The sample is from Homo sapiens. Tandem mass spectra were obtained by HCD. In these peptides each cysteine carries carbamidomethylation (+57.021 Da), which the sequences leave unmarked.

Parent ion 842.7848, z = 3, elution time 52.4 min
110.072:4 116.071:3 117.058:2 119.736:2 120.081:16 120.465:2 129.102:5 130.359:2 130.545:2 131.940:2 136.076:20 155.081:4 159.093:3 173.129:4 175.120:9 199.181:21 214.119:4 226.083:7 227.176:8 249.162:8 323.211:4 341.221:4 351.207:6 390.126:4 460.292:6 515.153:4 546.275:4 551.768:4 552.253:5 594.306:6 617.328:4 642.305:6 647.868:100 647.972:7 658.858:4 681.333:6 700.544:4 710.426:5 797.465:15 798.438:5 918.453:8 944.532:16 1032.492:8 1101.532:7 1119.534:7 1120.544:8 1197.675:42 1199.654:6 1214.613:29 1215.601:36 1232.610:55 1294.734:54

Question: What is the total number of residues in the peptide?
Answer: 22 amino acid residues.

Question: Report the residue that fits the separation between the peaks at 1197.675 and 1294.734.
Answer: They sit 97.059 apart, and that matches proline (P) (residue mass 97.053).

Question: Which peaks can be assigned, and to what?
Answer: 175.120 y1 +R, 460.292 y4 +TAL, 710.426 y6 +HL, 797.465 y7 +S, 944.532 y8 +F, 1197.675 y11 +PGV, 1294.734 y12 +P, 647.868 y12^2, 642.305 b5, 918.453 b7 +YL, 1032.492 b8 +N, 1119.534 b9 +S, 1232.610 b10 +L, 1101.532 b9-H2O, 1214.613 b10-H2O, 1215.601 b10-NH3, 249.162 a2, 155.081 int. PG, 110.072 H immonium, 120.081 F immonium, 136.076 Y immonium, 1120.544 b9 isotope

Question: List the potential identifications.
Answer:
#1 YLNHNYLNSLPPGVFSHLTALR | near certain

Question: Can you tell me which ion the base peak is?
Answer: It is y12^2 at m/z 647.868: the last 12 residues (PPGVFSHLTALR), charge 2+.

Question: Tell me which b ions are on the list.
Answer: b5, b7, b8, b9 and b10.

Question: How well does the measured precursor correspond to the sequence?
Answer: Theoretical m/z = 842.7799, thus error = +5.8 ppm.